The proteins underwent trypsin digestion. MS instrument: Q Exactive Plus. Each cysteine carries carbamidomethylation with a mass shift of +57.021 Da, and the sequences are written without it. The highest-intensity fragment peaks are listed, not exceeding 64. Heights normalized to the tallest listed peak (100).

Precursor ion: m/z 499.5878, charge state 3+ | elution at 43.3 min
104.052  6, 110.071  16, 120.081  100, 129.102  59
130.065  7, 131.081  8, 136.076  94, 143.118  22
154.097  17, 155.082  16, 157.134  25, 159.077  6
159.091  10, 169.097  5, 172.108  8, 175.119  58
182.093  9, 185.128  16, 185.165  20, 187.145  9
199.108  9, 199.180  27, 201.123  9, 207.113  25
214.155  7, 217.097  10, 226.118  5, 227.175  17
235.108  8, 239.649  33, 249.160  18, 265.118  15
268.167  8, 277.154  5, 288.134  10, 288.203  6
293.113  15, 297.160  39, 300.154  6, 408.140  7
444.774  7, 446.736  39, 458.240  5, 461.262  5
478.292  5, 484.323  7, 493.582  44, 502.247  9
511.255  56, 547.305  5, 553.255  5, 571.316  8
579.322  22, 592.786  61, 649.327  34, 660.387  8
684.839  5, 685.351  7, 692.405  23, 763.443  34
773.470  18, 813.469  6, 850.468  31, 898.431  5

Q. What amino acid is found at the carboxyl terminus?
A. Arginine [R].

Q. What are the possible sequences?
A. QALYEALDDFRR, 99%

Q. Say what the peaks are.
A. F immonium (120.08) | Y immonium (136.08) | y9²⁺ (592.79) | y1 (175.12) | y8²⁺ (511.26) | p-H2O³⁺ (493.58) | y7²⁺ (446.74) | y4²⁺ (297.16) | y10²⁺ (649.33) | y3²⁺ (239.65) | int(AL-CO) (157.13) | int(LY-CO) (249.16) | int(AL) (185.13) | int(YE-CO) (265.12) | int(YE) (293.11) | b2-H2O (182.09) | y8-H2O²⁺ (502.25) | a2 (172.11) | int(ALD) (300.15) | int(LY) (277.15) | y3-NH3 (461.26) | y11²⁺ (684.84) | b4-H2O (458.24) | y3 (478.29)